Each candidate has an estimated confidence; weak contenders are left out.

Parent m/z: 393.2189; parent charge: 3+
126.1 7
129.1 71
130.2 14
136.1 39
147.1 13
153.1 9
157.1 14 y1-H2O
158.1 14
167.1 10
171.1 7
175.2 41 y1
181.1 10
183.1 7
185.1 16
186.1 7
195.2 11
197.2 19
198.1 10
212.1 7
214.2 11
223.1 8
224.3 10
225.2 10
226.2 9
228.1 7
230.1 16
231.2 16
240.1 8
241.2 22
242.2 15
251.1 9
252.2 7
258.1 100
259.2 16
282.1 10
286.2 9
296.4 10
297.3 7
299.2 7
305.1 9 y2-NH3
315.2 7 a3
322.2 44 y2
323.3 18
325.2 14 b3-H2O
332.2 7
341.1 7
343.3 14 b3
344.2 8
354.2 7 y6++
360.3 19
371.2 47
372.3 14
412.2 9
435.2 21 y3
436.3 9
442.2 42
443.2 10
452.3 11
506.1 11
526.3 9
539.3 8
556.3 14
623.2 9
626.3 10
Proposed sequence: KITQSNAIM[+15.9949]R
Probability: 99%
Mods: oxidation on M9; Calculated mass: 1176.6285 Da; Cleavages seen: 5 of 9; Neutral mass: 1176.635 Da

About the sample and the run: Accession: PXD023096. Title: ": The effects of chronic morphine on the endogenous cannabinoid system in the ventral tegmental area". Species: Rattus norvegicus. Recorded for this sample: strain: Sprague Dawley; material: ventral tegmental area tissue; extract: RIPA lysate, SDS-PAGE in-gel trypsin digest. The measurements were made on Orbitrap Fusion Lumos. MS2 resolution: low (0.5 m/z tolerance).